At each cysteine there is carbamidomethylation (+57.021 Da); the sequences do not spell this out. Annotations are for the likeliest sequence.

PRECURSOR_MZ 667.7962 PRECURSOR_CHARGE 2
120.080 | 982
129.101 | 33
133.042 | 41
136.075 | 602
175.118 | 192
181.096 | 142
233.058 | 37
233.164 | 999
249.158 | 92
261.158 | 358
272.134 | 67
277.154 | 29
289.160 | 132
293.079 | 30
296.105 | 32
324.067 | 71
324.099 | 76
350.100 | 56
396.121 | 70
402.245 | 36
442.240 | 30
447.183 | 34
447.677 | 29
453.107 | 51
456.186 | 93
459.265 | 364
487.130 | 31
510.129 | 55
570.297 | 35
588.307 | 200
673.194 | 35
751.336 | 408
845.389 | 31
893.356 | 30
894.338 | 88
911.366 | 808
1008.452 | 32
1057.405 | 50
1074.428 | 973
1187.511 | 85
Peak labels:
F immonium 120.080
C(cam) immonium 133.042
Y immonium 136.075
y1 175.118
a2 233.164
internal LY-CO 249.158
b2 261.158
y2-NH3 272.134
internal LY 277.154
y2 289.160
internal M[Dioxidation]E 293.079
internal YC-CO 296.105
internal CM[Dioxidation] 324.067
internal YC 324.099
internal M[Dioxidation]EG 350.100
y3 402.245
y4-NH3 442.240
y7-H2O^2 447.183
y7-NH3^2 447.677
internal CM[Dioxidation]E 453.107
y7^2 456.186
y4 459.265
internal YCM[Dioxidation] 487.130
internal CM[Dioxidation]EG 510.129
y5-H2O 570.297
y5 588.307
y6 751.336
y7-H2O 893.356
y7-NH3 894.338
y7 911.366
y8-NH3 1057.405
y8 1074.428
y9 1187.511
Best candidate: FLYCM[Dioxidation]EGINR (90%)
Calculated mass: 1333.5795 Da; Precursor mass error: -1.2 ppm; Bond coverage: 9 of 9; Taxon: Phaeodactylum tricornutum; Order taken from the database: none

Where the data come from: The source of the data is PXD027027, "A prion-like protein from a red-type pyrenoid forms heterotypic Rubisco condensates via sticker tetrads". Sample organism: Phaeodactylum tricornutum CCAP 1055/1. Co-immunoprecipitation of Rubisco from the diatom Phaeodactylum tricornutum was used to identify Rubisco-interacting proteins that could scaffold the pyrenoid, leading to the linker protein PYCO1. Pull-downs with an anti-Rubisco large subunit antibody were done with or without prior in vivo crosslinking with DSP to capture transient interactions. Enzyme: trypsin. The measurements used Q Exactive as the mass spectrometer and HCD for fragmentation.